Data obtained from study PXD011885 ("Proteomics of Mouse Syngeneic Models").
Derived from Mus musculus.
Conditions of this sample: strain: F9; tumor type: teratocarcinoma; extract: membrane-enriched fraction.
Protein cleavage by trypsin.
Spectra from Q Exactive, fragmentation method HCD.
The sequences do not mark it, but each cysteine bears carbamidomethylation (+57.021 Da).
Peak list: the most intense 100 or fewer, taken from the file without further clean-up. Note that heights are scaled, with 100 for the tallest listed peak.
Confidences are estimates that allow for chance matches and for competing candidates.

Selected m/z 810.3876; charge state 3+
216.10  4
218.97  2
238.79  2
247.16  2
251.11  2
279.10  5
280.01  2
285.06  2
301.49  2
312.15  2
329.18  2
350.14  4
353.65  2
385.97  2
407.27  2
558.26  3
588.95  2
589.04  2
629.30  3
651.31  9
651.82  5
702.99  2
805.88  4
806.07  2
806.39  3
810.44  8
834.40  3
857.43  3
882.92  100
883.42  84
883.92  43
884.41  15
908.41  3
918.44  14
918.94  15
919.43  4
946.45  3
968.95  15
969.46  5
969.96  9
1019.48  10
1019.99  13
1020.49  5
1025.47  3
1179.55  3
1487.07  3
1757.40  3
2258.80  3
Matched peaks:
251.11: a2+
279.10: b2+
329.18: QVT internal
651.31: y10++
805.88: y13++
834.40: y14++
857.43: y7+
882.92: y15++
883.42: y15++ isotope
883.92: y15++ 2nd isotope
884.41: y15++ 3rd isotope
918.44: y16++
918.94: y16++ isotope
968.95: y17++
969.46: y17++ isotope
969.96: y17++ 2nd isotope
1019.48: y18++
1019.99: y18++ isotope
1020.49: y18++ 2nd isotope
Proposed peptide: YDITTAPGPPDQCRPPQVTCR
Probability correct: 0.90
Modified residues: only the fixed ones
Elemental formula: C102H161N31O34S2
Precursor mass error: +6.0 ppm
Cleavages seen: 9 of 20
Protein match: Fibronectin type-III domain-containing protein 3A (Fndc3a, Q8BX90)
Protein's organism: Mus musculus